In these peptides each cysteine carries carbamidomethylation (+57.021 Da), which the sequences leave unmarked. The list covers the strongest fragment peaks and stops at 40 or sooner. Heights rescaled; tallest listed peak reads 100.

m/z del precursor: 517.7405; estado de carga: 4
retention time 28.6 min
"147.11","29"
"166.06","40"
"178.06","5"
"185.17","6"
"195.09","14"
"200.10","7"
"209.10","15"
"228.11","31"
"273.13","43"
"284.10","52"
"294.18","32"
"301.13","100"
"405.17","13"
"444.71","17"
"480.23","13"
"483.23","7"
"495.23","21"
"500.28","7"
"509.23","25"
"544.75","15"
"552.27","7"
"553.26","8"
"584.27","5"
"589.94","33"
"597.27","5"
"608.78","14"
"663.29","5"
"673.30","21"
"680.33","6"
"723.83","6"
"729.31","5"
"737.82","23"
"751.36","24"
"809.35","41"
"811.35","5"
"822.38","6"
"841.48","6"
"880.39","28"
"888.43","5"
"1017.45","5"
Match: YHPDRNPNDAHAQEEFK, very strong
Mods: none | Calculated monoisotopic mass: 2066.9195 Da | Precursor mass error: +6.5 ppm | Matched intensity: 45% | Cleavages seen: 8 of 16 | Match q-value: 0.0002 | Source protein: J domain-containing protein (dnj-16, C1P627) | Species: Caenorhabditis elegans | Residues the ladder does not order: Y1-H2, P3-D9
Ion assignments: y1 +K (147.11), y2 +F (294.18), y4 +EE (552.27), y5 +Q (680.33), y6 +A (751.36), y7 +H (888.43), y7 2+ (444.71), y8 2+ +A (480.23), y15 3+ (589.94), b2 +YH (301.13), a2 (273.13), internal-AQ (200.10), internal-AH (209.10), internal-PDRN (483.23)

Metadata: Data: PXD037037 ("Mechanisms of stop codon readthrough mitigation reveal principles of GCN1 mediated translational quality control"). Species listed for the study: Caenorhabditis elegans and Homo sapiens. Proteins were proteolysed with trypsin. Instrument: Q Exactive HF (fragmentation by HCD).